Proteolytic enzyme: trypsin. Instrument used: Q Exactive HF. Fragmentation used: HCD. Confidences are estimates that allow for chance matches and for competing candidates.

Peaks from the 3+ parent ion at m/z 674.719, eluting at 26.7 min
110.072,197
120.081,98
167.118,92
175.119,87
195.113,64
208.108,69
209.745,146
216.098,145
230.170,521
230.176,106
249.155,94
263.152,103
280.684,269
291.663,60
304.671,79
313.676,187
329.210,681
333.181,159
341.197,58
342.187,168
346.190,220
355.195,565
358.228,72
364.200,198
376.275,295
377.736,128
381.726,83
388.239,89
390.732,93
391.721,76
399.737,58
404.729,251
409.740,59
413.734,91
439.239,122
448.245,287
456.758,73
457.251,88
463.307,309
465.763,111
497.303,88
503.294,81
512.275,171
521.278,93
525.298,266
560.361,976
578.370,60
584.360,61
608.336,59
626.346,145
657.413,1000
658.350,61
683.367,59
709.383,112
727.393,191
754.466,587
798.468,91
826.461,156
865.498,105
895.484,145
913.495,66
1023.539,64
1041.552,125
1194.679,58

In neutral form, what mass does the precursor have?
With 1.00728 as the proton mass, (m/z − 1.00728) × 3 = 2021.135 Da.

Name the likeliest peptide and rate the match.
(tmt)-GTHTTVSQVQPPPSK(tmt)
Confidence: confident, 99%

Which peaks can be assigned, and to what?
- y4, 657.413
- y3, 560.361
- y4^2+, 329.210
- y5, 754.466
- b5-H2O^2+, 355.195
- tag ion, 230.170
- y2, 463.307
- y1, 376.275
- b7-H2O^2+, 448.245
- y3^2+, 280.684
- b3, 525.298
- b6-H2O^2+, 404.729
- b5^2+, 364.200
- imm. H, 110.072
- b5, 727.393
- b4^2+, 313.676
- b8-H2O^2+, 512.275
- b6, 826.461
- SQ internal, 216.098
- b4, 626.346
- b7-H2O, 895.484
- y5^2+, 377.736
- b8, 1041.552
- b5-H2O, 709.383
- y6-NH3, 865.498
- b3^2+, 263.152
- b8^2+, 521.278
- PP-CO internal, 167.118
- b6^2+, 413.734
- a6, 798.468
- b2, 388.239
- b7^2+, 457.251
- a3, 497.303
- b4-H2O^2+, 304.671
- b7, 913.495
- b8-H2O, 1023.539
- PP internal, 195.113
- b11^2+, 683.367
- b4-H2O, 608.336

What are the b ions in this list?
b2, b3, b4, b5, b6, b7, b8 and b11.